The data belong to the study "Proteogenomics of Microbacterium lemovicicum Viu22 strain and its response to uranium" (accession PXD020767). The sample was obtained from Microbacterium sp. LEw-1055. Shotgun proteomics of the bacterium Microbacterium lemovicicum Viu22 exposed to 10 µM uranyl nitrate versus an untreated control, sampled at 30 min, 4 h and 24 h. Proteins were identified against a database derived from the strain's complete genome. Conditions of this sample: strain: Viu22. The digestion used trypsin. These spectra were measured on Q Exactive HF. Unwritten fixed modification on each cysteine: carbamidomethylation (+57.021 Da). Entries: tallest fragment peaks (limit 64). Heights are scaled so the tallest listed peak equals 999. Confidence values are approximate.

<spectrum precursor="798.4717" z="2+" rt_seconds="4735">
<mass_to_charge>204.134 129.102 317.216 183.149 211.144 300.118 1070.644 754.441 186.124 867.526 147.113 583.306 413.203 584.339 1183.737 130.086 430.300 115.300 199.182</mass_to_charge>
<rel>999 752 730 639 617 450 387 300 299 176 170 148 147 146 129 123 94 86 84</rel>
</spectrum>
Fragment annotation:
* 147.113 = y1
* 204.134 = y2
* 317.216 = y3
* 430.300 = y4
* 1070.644 = y10
* 1183.737 = y11
* 300.118 = b3
* 413.203 = b4
* 583.306 = b6
* 129.102 = y1-H2O
* 130.086 = y1-NH3
* 186.124 = y2-H2O
* 754.441 = y7-H2O
* 183.149 = internal-PL-CO
* 211.144 = internal-PL
Possible peptides:
1. SDPLLGLKENVIIGK (confidence 99%)
Precursor mass error: -0.4 ppm
Matched intensity: 92%
Bonds covered: 8 of 14
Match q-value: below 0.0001
Precursor neutral mass: 1594.929 Da